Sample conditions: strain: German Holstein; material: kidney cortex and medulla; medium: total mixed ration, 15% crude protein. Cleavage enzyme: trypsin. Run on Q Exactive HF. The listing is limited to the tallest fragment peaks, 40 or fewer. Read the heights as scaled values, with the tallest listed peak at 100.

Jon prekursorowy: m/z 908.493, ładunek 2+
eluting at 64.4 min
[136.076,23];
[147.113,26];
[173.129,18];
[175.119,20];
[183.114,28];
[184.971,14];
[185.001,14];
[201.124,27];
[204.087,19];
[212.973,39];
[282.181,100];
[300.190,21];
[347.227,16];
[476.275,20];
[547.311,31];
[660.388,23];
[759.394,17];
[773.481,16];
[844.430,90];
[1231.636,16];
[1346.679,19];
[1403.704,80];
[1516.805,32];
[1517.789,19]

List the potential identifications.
{"VTVLGDENNTLLAESIK": "90%"}

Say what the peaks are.
282.181 b3-H2O; 1403.704 y13; 1516.805 y14; 547.311 y5; 183.114 b2-H2O; 201.124 b2; 147.113 y1; 660.388 y6; 300.190 b3; 476.275 y4; 1346.679 y12; 173.129 a2; 773.481 y7; 1231.636 y11; 347.227 y3

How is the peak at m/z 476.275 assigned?
m/z 476.275, ion y4, the last 4 residues (ESIK), charge 1+.

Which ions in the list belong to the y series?
y1, y3, y4, y5, y6, y7, y11, y12, y13 and y14.